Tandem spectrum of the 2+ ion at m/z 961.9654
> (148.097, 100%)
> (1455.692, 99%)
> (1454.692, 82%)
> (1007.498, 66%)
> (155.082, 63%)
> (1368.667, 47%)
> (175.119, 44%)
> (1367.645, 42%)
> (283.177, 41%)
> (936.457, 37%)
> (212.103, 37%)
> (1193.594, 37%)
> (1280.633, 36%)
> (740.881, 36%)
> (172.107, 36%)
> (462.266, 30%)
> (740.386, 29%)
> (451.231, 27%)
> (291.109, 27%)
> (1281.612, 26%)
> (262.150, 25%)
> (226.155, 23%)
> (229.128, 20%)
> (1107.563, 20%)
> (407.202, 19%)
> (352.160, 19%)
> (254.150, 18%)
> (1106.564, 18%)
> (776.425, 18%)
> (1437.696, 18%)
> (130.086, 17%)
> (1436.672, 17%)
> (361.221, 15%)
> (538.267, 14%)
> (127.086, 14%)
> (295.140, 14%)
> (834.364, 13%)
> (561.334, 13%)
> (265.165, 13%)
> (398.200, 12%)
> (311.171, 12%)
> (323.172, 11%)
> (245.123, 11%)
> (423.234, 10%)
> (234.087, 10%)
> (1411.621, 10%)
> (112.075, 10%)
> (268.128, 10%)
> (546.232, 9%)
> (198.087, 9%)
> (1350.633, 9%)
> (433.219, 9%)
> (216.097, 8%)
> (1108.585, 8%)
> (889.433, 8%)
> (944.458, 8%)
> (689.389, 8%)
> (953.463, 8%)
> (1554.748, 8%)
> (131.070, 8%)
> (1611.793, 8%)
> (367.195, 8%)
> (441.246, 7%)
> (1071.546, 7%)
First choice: GTGPGVSSSSVAC(+57.02)SQVTVSR
Assignment confidence: confident
Mods: carbamidomethylation on C13 | Calculated mass: 1921.9164 Da | Precursor error: -0.1 ppm | Matched intensity: 58% | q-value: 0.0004 | Protein: NOP protein chaperone 1 (Nopchap1, Q9CX66) | Protein positions: 8-27 | Organism: Mus musculus | Neutral mass: 1921.916 Da | Order taken from the database: G1-G3, P4-V6
Peak assignments:
127.086 → GP-CO internal
155.082 → GP internal
175.119 → y1+
198.087 → b3-H2O+
212.103 → GPG internal
216.097 → b3+
245.123 → y2-NH3+
254.150 → PGV internal
262.150 → y2+
295.140 → b4-H2O+
311.171 → GPGV internal
352.160 → b5-H2O+
361.221 → y3+
451.231 → b6-H2O+
462.266 → y4+
538.267 → b7-H2O+
561.334 → y5+
689.389 → y6+
776.425 → y7+
936.457 → y8+
953.463 → precursor-NH3++
1007.498 → y9+
1106.564 → y10+
1107.563 → y10+ iso1
1193.594 → y11+
1280.633 → y12+
1350.633 → y13-NH3+
1367.645 → y13+
1436.672 → y14-H2O+
1454.692 → y14+
1455.692 → y14+ iso1

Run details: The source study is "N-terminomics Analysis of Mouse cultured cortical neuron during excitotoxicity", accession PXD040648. The biological source of the sample is Mus musculus. Sample conditions: strain: C57BL/6; material: primary cortical neurons (embryonic, 7 days in vitro); medium: neurobasal medium with B27; extract: N-terminal peptide enrichment (TAILS); fraction: fraction 1. Peptides were produced with trypsin as the protease. Fragmentation was carried out by HCD, with LTQ Orbitrap as the instrument.